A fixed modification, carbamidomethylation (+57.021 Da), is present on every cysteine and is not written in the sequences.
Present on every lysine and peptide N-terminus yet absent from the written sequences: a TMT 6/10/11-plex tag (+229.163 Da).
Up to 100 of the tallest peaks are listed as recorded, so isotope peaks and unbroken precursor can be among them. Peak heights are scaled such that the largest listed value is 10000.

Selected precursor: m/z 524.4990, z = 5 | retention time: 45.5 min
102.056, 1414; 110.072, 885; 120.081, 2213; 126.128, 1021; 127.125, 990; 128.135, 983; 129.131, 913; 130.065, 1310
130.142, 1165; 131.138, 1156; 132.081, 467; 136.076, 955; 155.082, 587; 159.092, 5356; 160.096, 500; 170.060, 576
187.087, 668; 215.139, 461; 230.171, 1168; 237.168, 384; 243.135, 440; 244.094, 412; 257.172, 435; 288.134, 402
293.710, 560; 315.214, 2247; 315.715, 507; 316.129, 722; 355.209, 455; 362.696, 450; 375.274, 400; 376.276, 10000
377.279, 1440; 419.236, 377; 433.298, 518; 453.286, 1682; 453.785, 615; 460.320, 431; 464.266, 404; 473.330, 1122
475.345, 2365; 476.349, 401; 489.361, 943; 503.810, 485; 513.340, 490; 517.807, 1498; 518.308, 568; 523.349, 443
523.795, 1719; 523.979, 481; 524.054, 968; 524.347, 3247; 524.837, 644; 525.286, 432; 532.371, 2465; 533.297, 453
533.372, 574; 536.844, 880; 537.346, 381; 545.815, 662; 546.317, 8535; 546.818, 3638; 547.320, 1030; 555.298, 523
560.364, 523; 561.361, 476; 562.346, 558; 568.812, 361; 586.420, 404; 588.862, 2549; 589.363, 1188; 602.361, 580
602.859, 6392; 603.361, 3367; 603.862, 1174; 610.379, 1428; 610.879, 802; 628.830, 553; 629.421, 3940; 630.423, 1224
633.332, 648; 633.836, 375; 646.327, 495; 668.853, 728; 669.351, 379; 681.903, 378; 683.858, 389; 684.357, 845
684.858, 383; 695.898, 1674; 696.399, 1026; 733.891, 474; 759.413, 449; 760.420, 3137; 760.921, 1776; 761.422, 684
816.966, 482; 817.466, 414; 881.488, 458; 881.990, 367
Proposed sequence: KGFNEGLWEIENNPGVK
Probability: 0.99
Elemental formula: C111[13C]12H191N26[15N]3O33
Intensity explained: 69%
Bonds covered: 12 of 16
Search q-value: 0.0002
Precursor neutral mass: 2617.459 Da
Ion assignments: y1+ = 376.276, b6++ = 546.317, b7++ = 602.859, imm W = 159.092, y4+ = 629.421, b6++ 13C = 546.818, b7++ 13C = 603.361, b9++ = 760.420, y3+ = 532.371, y2+ = 475.345, y4++ = 315.214, imm F = 120.081, b9++ 13C = 760.921, b4++ = 453.286, b8++ = 695.898, b5++ = 517.807, y1+ 13C = 377.279, imm E = 102.056, y4+ 13C = 630.423, b7++ 13C2 = 603.862, whole tag = 230.171, reporter ion = 130.142, reporter ion = 131.138, b6++ 13C2 = 547.320, b8++ 13C = 696.399, reporter ion = 126.128, reporter ion = 127.125, reporter ion = 128.135, reporter ion = 129.131, internal WE = 316.129, b9++ 13C2 = 761.422, b4++ 13C = 453.785, internal PG = 155.082, y3+ 13C = 533.372, b5++ 13C = 518.308, y4++ 13C = 315.715, imm W 13C = 160.096, b10++ = 816.966, internal EI-CO = 215.139, b11++ = 881.488, internal EI = 243.135, b10++ 13C = 817.466, internal NE = 244.094, internal WE-CO = 288.134, y2+ 13C = 476.349, b11++ 13C = 881.990

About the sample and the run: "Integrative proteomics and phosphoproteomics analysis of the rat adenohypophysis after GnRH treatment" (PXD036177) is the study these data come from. Source species: Rattus norvegicus. Experimental condition: material: adenohypophysis; multiplexed conditions: negative control and GnRH (gonadorelin) treated. The peptides come from proteins digested with trypsin. Fragmentation was carried out by HCD, with Q Exactive HF as the instrument.